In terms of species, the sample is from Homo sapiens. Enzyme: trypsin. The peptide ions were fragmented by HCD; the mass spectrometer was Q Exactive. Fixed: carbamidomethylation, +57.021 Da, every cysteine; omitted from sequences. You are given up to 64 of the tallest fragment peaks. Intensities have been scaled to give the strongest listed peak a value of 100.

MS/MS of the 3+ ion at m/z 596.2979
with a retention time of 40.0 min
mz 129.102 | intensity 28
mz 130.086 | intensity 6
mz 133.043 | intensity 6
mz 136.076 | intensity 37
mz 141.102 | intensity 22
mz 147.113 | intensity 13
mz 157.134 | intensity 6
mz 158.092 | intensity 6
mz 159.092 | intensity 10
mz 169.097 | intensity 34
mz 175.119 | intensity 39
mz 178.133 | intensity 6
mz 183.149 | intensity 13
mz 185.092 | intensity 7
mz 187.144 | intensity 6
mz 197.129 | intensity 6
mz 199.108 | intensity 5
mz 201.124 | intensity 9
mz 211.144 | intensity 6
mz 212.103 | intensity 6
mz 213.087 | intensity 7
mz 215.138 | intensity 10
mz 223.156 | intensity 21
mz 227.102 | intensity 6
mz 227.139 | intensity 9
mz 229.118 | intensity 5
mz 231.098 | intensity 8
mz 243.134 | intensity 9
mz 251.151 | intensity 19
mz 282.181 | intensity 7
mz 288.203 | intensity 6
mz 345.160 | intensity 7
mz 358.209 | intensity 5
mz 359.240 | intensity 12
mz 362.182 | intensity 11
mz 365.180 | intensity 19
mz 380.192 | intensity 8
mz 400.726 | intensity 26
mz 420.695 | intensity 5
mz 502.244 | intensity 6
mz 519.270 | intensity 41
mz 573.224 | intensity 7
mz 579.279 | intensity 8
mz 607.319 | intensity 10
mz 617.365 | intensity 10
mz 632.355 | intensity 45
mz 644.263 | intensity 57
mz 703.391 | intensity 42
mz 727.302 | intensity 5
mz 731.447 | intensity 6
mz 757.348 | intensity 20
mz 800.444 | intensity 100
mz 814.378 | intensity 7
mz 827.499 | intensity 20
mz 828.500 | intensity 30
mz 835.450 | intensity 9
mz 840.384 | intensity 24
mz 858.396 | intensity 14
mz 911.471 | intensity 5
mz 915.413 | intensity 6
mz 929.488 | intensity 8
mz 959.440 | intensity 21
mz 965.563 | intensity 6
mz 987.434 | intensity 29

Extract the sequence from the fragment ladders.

The precursor sits at m/z 596.2979 with charge 3+, so the neutral mass is 1785.872 Da.

y series, C-terminal end first, starting from the mass of water plus a proton (19.018):
y1 175.119: +156.101 = R
y2 288.203: +113.084 = L/I
y3 359.240: +71.037 = A
y4 519.270: +160.030 = C(+57.02)
y5 632.355: +113.085 = L/I
y6 703.391: +71.036 = A
y7 800.444: +97.053 = P
y8 929.488: +129.044 = E
Remaining mass between the last y ion and MH+: 857.39 = an unread stretch

b-ion series, N-terminus onward, starting at 1.007 (a proton):
b? 644.263: +643.256 = an unread stretch
b? 757.348: +113.085 = L/I
b? 858.396: +101.048 = T
b? 987.434: +129.038 = E

So far the sequence reads (643.256 Da)LTEPALCALR, with masses in place of the unread parts. Read L as L or I.

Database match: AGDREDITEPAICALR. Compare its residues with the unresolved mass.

643.256 Da is AGDRED, whose residues add up to 643.256.
The peptide's calculated mass is 1785.868 Da.

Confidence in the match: confident
Assignments: imm(C(cam)) = 133.04 | internal-PA-CO = 141.10 | y(1)-NH3 = 158.09 | internal-PA = 169.10 | y(1) = 175.12 | internal-IT-CO = 187.14 | internal-IT-H2O = 197.13 | internal-EP-CO = 199.11 | internal-DI-CO = 201.12 | internal-TE-H2O = 213.09 | internal-IT = 215.14 | internal-EP = 227.10 | internal-DI = 229.12 | internal-TE = 231.10 | internal-PAI = 282.18 | y(2) = 288.20 | internal-AIC = 345.16 | y(3) = 359.24 | y(7)^2 = 400.73 | b(8)-H2O^2 = 420.70 | y(4)-NH3 = 502.24 | y(4) = 519.27 | y(5) = 632.36 | b(6) = 644.26 | y(6) = 703.39 | b(7) = 757.35 | y(7) = 800.44 | b(8)-H2O = 840.38 | b(8) = 858.40 | y(8)-H2O = 911.47 | y(8) = 929.49 | a(9) = 959.44 | b(9) = 987.43
Probable second peptide in the scan: HLEINPDHPIVETLR (3+, m/z 594.99): b(2) = 251.15 | b(3) = 380.19 | b(5) = 607.32 | y(5) = 617.37 | y(7) = 827.50